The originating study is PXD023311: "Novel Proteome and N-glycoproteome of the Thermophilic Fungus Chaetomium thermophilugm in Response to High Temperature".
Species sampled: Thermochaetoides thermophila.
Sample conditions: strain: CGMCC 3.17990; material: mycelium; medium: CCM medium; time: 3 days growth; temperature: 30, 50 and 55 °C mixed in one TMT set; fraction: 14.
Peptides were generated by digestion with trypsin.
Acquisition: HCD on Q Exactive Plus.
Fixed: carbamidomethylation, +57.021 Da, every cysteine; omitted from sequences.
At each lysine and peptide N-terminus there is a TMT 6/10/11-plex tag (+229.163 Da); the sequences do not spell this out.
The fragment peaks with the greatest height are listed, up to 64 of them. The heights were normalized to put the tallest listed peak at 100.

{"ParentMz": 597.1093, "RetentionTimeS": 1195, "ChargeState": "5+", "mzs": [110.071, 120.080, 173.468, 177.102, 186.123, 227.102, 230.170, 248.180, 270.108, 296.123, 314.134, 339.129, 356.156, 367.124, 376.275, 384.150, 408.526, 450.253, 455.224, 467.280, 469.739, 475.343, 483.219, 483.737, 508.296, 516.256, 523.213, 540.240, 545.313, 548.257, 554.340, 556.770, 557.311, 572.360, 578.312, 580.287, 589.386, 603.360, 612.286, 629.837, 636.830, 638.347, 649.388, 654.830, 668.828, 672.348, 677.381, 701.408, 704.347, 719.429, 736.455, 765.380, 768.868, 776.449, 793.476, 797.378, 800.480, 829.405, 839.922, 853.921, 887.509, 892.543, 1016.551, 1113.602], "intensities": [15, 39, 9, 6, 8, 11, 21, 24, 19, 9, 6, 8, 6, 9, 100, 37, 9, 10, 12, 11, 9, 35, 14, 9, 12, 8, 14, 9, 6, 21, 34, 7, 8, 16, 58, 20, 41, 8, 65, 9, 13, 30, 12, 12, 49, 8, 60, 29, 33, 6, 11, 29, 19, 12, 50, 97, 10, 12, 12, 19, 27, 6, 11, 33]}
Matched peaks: 110.071 = imm. H, 120.080 = imm. F, 230.170 = whole tag, 270.108 = int(PGD), 376.275 = y(1), 384.150 = int(PGDN), 408.526 = b(8)+++, 475.343 = y(2), 483.219 = int(PGDNV), 483.737 = b(6)++, 540.240 = int(PGDNVG), 545.313 = b(3), 548.257 = b(7)++, 572.360 = y(3)-NH3, 589.386 = y(3), 612.286 = b(8)++, 629.837 = y(10)-NH3++, 638.347 = y(10)++, 668.828 = b(9)++, 704.347 = b(10)++, 719.429 = y(4)-NH3, 736.455 = y(4), 768.868 = b(11)++, 776.449 = y(5)-NH3, 793.476 = y(5), 797.378 = b(12)++, 829.405 = b(5), 853.921 = b(13)++, 892.543 = y(6)
Best match: SVEM[Oxidation]HHEQLAEGLPGDNVGFNVK, very strong
Chemical formula: C124[13C]8H207N33[15N]2O41S | Precursor error: -0.6 ppm | Bonds covered: 16 of 22 | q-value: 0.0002 | Taxon: Chaetomium thermophilum | Stretches of unproven order: S1-E3, M4-H5, P14-N17